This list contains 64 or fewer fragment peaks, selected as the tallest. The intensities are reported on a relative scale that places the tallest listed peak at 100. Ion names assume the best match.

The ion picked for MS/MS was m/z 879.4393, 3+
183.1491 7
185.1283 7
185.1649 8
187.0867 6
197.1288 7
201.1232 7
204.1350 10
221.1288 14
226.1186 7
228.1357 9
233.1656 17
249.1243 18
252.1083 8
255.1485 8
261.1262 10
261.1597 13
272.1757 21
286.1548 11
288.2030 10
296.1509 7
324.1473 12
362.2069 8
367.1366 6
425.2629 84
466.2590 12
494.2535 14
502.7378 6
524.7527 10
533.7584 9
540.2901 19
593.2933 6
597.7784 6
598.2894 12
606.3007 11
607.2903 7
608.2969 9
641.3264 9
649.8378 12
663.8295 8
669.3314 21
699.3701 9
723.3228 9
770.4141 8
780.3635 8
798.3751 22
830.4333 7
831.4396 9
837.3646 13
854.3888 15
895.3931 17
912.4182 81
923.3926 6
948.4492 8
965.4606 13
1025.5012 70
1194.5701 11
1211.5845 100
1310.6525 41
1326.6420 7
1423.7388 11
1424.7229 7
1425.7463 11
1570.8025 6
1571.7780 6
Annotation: 221.1288 internal-TF-CO | 228.1357 internal-IN | 233.1656 internal-FL-CO | 249.1243 internal-TF | 252.1083 internal-HN | 261.1597 internal-FL | 286.1548 internal-VW | 288.2030 y_2 | 296.1509 internal-WH-CO | 324.1473 internal-WH | 362.2069 internal-TFL | 367.1366 internal-HND | 425.2629 y_3 | 466.2590 a_4 | 494.2535 b_4 | 524.7527 b_9-H2O(2+) | 533.7584 b_9(2+) | 540.2901 y_4 | 597.7784 y_9-NH3(2+) | 598.2894 b_10-H2O(2+) | 606.3007 y_9(2+) | 607.2903 b_10(2+) | 608.2969 b_5 | 663.8295 b_11(2+) | 669.3314 y_5 | 723.3228 b_6 | 780.3635 y_6-H2O | 798.3751 y_6 | 837.3646 b_7 | 895.3931 y_7-NH3 | 912.4182 y_7 | 965.4606 b_8 | 1025.5012 y_8 | 1211.5845 y_9 | 1310.6525 y_10 | 1423.7388 y_11 | 1570.8025 y_12
Assignment: GIWHNDNKTFLVWINEEDHLR
Reliability: 99%
Modifications: none; Precursor mass error: +1.1 ppm; Intensity explained: 76%; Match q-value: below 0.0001; Source protein: Creatine kinase B-type (CKB, A0ABI7XBY7); Location: 299-319; Residues whose order the peaks leave open: G1-H4, L20-R21

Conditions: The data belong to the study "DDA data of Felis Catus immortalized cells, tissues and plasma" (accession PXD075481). Organism: Felis catus. Sample details: material: brain tissue; health: healthy. Proteins were proteolysed with trypsin. Instrument and fragmentation method: Q Exactive HF, HCD.